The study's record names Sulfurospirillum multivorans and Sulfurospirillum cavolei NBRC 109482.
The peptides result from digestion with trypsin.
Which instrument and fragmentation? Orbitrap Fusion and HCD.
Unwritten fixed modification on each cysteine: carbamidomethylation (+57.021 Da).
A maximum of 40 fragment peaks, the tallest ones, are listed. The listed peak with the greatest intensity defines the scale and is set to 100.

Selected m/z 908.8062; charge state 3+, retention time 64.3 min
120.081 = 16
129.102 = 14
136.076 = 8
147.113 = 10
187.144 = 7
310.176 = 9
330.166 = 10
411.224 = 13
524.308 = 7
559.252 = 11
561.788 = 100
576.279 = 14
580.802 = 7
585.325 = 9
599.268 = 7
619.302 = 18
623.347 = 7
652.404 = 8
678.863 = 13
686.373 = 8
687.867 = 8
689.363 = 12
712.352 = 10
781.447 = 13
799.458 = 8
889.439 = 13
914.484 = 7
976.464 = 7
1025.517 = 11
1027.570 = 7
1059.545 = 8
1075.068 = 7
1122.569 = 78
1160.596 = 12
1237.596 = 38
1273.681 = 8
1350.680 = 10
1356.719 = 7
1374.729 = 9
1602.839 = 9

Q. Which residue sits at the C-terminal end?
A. That is lysine (K).

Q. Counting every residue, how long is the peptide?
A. 24 residues.

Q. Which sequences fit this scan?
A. FGGTNVIKIDDLTIDPDEEKITYK
ID confidence: near certain, 99%

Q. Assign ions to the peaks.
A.
y1 147.113
y2 310.176
y3 411.224
y4 524.308
y5 652.404
y6 781.447
y8 1025.517
y9 1122.569
y9^2 561.788
y10 1237.596
y10^2 619.302
y11 1350.680
y18^2 1075.068
b6 576.279
b7 689.363
b11 1160.596
b11^2 580.802
b12 1273.681
b13 1374.729
b13^2 687.867
b15 1602.839
y1-H2O 129.102
b6-NH3 559.252
b13-H2O 1356.719
b13-H2O^2 678.863
int(DLT) 330.166
int(PDEEK) 599.268
int(PDEEKI) 712.352
imm. F 120.081
imm. Y 136.076

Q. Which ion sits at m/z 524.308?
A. The annotation at m/z 524.308 is y4, which stands for the last 4 residues (ITYK), charge 1+.

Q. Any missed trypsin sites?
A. Total missed: 2 (after K8 and K20).

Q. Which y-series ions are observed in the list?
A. y1, y2, y3, y4, y5, y6, y8, y9, y10, y11 and y18.